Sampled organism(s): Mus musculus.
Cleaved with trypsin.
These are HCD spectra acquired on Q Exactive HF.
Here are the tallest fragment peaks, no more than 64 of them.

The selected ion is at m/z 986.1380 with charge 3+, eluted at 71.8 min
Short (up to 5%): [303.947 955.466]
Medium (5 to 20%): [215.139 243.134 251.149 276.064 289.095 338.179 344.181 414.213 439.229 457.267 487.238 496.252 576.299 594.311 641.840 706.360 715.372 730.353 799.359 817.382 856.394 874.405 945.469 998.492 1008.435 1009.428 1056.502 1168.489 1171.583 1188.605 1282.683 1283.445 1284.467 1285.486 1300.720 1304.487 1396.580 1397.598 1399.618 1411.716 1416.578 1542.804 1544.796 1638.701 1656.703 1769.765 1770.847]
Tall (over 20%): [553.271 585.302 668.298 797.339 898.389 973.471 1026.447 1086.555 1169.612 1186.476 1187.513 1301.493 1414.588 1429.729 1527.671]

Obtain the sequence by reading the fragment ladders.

Precursor m/z 986.1380 at 3+ works out to 2955.392 Da neutral mass.

The y series is read from the C-terminus and starts from water plus a proton (19.018):
y2 338.179: +319.161 = perhaps R + Y (order unknown)
y3 439.229: +101.050 = T
y4 496.252: +57.023 = G
y5 553.271: +57.019 = G
y6 668.298: +115.027 = D
y7 797.339: +129.041 = E
y8 898.389: +101.050 = T
y9 1026.447: +128.058 = Q
y10 1186.476: +160.029 = C(+57.02)
y11 1301.493: +115.017 = D
y12 1414.588: +113.095 = L/I
y13 1527.671: +113.083 = L/I
y14 1656.703: +129.032 = E
From the last y ion to the whole peptide (MH+): 1299.70 = a gap, not read here

b ladder, starting at 1.007 for a proton, read from the N-terminus:
b2 251.149: +250.142 = perhaps H + L/I (order unknown)
b3 414.213: +163.064 = Y
b? 730.353: +316.140 = perhaps C(+57.02) + R (order unknown)
b? 817.382: +87.029 = S
b? 874.405: +57.023 = G
b? 973.471: +99.066 = V
b? 1086.555: +113.084 = L/I
b? 1429.729: +343.174 = a gap, not read here
b? 1542.804: +113.075 = L/I

b 1086.555 plus y 1656.703 differs from the neutral mass plus two protons by 214.15 = perhaps L/I + T (order unknown)

Reading, N- to C-terminus: [250.142 Da]Y[316.140 Da]SGVL[214.15 Da]ELLDC[+57.0215]QTEDGGT[319.161 Da] (unresolved stretches are given as masses). I and L are not distinguished.

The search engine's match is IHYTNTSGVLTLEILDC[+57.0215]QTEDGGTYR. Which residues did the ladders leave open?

- IH: calculated 250.143, observed 250.142
- TNT: calculated 316.138, observed 316.140
- TL: calculated 214.132, observed 214.15
- YR: calculated 319.164, observed 319.161
Peptide mass: 2955.392 Da (calculated).

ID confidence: very high
Assignments: 338.179 y2, 439.229 y3, 496.252 y4, 553.271 y5, 668.298 y6, 797.339 y7, 898.389 y8, 1026.447 y9, 1186.476 y10, 1301.493 y11, 1414.588 y12, 1527.671 y13, 1656.703 y14, 251.149 b2, 414.213 b3, 730.353 b6, 817.382 b7, 874.405 b8, 973.471 b9, 487.238 b9^2, 1086.555 b10, 594.311 b11^2, 1429.729 b13, 715.372 b13^2, 1542.804 b14, 1008.435 y9-H2O, 1009.428 y9-NH3, 1284.467 y11-NH3, 1396.580 y12-H2O, 1638.701 y14-H2O, 856.394 b8-H2O, 955.466 b9-H2O, 585.302 b11-H2O^2, 1282.683 b12-H2O, 641.840 b12-H2O^2, 1411.716 b13-H2O, 706.360 b13-H2O^2, 215.139 LT internal, 243.134 LE internal, 276.064 DC[+57.0215] internal, 289.095 C[+57.0215]Q internal, 344.181 TLE internal, 457.267 LTLE internal